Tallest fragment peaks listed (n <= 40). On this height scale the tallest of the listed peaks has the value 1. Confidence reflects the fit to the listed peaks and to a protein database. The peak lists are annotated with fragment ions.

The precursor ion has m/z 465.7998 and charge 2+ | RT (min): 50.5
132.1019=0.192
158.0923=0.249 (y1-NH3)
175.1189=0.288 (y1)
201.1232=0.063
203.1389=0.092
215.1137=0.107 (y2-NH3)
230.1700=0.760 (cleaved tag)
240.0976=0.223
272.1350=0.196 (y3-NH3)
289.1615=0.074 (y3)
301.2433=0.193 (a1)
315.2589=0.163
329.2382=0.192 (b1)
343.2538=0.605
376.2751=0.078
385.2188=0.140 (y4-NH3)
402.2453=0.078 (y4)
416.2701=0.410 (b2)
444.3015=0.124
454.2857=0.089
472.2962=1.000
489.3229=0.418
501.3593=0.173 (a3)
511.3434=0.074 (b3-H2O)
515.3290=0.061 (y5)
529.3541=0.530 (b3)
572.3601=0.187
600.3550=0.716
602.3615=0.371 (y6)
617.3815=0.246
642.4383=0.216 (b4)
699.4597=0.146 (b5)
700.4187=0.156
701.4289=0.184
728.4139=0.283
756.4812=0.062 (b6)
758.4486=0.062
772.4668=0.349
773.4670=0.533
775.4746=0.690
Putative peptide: [+229.1629]-VSILGGR (0.99)
Calculated monoisotopic mass: 929.5861 Da | Explained intensity: 40% | Bonds covered: 6 of 6 | Neutral mass: 929.585 Da | Order not shown by the fragments: none

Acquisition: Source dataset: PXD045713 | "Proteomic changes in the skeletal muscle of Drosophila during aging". Material from Drosophila melanogaster was analysed. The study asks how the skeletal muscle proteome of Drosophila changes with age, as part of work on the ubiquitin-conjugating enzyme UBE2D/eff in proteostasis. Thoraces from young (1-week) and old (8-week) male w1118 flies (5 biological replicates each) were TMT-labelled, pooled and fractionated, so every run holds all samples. Sample conditions: run type: fraction series; strain: w1118; material: thorax (skeletal muscle), male; mixed conditions: age 1 week and 8 weeks; fraction: 8. Proteolysis was carried out with trypsin. Instrument = Orbitrap Fusion; fragmentation = HCD.